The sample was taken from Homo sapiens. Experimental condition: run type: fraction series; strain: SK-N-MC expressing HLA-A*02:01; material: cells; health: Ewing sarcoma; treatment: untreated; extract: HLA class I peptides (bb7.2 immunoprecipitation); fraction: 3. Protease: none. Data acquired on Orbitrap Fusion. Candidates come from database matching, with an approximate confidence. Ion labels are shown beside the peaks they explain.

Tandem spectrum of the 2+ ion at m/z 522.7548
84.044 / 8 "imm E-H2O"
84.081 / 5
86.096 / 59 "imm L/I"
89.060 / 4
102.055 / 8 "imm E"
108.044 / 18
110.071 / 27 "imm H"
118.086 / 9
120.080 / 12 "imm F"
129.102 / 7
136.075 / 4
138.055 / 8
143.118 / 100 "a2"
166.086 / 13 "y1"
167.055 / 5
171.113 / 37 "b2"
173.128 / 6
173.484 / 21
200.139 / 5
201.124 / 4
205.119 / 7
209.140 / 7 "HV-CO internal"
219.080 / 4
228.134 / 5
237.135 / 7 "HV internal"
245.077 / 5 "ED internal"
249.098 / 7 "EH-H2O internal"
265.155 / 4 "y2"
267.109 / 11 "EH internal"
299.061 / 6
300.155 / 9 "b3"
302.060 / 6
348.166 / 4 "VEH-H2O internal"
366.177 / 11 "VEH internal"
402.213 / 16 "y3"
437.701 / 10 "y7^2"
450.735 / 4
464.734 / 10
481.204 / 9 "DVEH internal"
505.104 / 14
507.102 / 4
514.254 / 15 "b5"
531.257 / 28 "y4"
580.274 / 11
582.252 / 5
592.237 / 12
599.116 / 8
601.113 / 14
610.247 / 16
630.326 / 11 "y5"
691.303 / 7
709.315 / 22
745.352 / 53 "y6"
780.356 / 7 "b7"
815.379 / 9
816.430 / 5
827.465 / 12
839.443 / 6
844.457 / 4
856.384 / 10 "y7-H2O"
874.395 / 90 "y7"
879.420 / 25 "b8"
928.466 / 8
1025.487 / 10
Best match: GLEDVEHVF
Match probability: 99%
Modifications: none
Error: +2.6 ppm
Share of listed intensity explained: 67%
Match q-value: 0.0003
Protein match: Chromodomain-helicase-DNA-binding protein 3 (CHD3, Q12873)